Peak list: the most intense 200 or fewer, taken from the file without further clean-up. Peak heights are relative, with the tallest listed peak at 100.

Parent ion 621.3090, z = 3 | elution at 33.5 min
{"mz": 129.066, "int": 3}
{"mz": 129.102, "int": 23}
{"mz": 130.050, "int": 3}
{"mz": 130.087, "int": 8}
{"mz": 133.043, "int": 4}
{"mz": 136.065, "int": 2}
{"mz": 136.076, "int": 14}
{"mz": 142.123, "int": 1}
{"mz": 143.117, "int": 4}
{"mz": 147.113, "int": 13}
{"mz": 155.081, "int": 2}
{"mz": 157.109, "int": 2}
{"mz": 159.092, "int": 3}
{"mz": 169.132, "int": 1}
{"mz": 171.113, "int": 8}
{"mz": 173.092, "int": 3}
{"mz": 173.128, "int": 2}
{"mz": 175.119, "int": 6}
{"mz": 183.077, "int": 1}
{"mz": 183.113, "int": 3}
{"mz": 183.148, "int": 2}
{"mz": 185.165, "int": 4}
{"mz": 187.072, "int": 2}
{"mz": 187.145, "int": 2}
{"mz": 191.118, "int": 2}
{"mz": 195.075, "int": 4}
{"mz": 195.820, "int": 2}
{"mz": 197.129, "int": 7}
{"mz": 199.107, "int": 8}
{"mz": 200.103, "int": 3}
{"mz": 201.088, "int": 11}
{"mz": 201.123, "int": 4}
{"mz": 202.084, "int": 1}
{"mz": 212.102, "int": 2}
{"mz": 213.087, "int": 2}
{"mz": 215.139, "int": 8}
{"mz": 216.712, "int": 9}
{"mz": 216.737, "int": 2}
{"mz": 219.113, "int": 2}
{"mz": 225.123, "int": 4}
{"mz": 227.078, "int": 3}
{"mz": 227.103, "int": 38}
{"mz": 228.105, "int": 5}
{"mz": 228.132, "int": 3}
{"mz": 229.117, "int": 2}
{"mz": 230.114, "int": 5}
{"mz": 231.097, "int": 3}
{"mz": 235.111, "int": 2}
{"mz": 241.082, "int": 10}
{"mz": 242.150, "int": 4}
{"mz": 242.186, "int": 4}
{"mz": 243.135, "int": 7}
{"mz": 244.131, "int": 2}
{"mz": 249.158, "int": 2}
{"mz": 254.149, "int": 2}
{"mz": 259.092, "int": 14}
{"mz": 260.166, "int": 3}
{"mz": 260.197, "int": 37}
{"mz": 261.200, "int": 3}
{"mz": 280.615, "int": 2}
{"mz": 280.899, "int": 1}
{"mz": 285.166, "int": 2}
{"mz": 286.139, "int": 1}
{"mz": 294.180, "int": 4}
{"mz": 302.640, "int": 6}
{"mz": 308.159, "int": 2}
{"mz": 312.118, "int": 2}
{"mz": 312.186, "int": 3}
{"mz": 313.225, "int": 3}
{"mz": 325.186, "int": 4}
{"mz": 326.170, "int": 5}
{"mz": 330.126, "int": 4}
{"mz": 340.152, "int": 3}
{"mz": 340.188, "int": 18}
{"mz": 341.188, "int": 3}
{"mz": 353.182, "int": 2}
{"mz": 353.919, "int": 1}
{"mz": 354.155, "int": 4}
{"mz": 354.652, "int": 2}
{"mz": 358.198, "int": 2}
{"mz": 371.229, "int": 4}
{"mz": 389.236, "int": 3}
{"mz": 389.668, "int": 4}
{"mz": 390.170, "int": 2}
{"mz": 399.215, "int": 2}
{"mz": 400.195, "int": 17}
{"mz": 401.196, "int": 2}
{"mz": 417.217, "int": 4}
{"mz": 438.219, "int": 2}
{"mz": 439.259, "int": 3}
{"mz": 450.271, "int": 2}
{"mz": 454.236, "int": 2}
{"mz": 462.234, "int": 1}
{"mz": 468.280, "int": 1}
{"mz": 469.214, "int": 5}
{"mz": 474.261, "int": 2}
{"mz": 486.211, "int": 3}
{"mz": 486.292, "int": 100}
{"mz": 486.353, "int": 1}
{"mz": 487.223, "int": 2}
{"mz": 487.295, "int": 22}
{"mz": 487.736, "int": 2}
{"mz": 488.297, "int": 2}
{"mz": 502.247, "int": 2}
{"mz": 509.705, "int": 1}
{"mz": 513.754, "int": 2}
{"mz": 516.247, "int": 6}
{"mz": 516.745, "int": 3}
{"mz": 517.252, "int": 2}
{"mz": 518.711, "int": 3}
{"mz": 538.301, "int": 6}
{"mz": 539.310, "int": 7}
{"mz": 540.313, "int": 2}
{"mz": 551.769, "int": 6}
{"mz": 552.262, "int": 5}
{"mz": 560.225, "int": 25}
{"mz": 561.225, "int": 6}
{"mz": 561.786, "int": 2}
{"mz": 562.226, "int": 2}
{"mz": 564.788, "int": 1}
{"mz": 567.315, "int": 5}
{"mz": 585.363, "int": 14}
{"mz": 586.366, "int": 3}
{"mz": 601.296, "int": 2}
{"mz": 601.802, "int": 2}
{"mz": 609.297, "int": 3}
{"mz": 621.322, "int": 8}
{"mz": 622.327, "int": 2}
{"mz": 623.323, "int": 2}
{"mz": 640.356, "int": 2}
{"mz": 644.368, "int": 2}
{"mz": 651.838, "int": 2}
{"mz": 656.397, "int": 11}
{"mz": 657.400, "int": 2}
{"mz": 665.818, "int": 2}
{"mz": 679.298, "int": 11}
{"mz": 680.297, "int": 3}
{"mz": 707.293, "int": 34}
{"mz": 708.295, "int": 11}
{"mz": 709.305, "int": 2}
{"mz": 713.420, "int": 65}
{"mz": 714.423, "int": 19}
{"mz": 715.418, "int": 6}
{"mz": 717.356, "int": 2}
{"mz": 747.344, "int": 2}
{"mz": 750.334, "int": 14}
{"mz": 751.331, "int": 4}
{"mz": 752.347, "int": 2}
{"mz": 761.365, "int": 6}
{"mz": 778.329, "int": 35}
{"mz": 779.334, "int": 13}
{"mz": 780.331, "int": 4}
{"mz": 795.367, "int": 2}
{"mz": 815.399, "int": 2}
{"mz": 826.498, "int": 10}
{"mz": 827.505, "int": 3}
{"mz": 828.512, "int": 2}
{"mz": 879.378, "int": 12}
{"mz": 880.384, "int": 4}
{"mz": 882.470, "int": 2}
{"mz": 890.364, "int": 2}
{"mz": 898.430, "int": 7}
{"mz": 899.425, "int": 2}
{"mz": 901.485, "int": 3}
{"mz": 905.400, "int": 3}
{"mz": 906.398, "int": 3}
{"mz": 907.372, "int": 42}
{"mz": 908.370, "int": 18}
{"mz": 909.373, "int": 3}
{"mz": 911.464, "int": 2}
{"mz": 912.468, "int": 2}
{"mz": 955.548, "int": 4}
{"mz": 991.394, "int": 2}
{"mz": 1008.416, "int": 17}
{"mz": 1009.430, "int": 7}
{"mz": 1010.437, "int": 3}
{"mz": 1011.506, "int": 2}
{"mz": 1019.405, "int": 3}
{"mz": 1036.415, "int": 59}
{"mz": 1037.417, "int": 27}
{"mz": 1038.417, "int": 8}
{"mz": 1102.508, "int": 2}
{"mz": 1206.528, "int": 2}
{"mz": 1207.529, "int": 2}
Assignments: 147.11 y1; 260.20 y2; 389.24 y3; 486.29 y4; 585.36 y5; 656.40 y6; 713.42 y7; 826.50 y8; 955.55 y9; 285.17 b2; 400.20 b3; 560.23 b4; 280.62 b4^2; 707.29 b5; 778.33 b6; 389.67 b6^2; 907.37 b7; 1036.42 b8; 518.71 b8^2; 1206.53 b10; 129.10 y1-H2O; 130.09 y1-NH3; 242.19 y2-H2O; 371.23 y3-H2O; 468.28 y4-H2O; 509.71 b8-H2O^2; 679.30 a5; 750.33 a6; 879.38 a7; 1008.42 a8; 129.07 internal GA; 143.12 internal LG-CO; 169.13 internal VP-CO; 171.11 internal LG; 173.09 internal AE-CO; 183.08 internal AE-H2O; 191.12 internal FA-CO; 197.13 internal VP; 199.11 internal PE-CO; 201.09 internal AE; 215.14 internal EL-CO; 219.11 internal FA; 225.12 internal EL-H2O; 227.10 internal PE; 231.10 internal EE-CO; 241.08 internal EE-H2O; 242.15 internal LGA; 243.14 internal EL; 259.09 internal EE; 308.16 internal VPE-H2O; 325.19 internal GAVP; 326.17 internal VPE; 340.19 internal PEI; 133.04 immonium C(cam); 228.11 internal PE M+1; 261.20 y2 M+1; 390.17 b6^2 M+1; 401.20 b3 M+1; 487.30 y4 M+1; 488.30 y4 M+2; 561.23 b4 M+1; 562.23 b4 M+2; 586.37 y5 M+1; 657.40 y6 M+1; 680.30 a5 M+1; 708.30 b5 M+1; 714.42 y7 M+1; 751.33 a6 M+1; 779.33 b6 M+1; 780.33 b6 M+2; 827.51 y8 M+1; 828.51 y8 M+2; 880.38 a7 M+1; 908.37 b7 M+1; 909.37 b7 M+2; 1037.42 b8 M+1; 1038.42 b8 M+2; 1207.53 b10 M+1
Call: RQDC[+57.0215]FAEELGAVPEIK
Confidence: high, 99%
Modified residues: carbamidomethylation on C4 | Elemental formula: C80H128N22O27S | Precursor mass error: +0.6 ppm | Matched intensity: 75% | Cleavages seen: 14 of 15 | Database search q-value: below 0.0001 | Organism: Echinococcus multilocularis | Neutral mass: 1860.905 Da

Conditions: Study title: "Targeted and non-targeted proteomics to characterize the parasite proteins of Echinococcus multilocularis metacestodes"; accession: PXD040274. In terms of species, the sample is from Echinococcus multilocularis. Conditions of this sample: material: metacestode vesicle tissue; method: nanoLC C18, Q Exactive, data-dependent label-free. The proteins underwent trypsin digestion. Fragmented using HCD.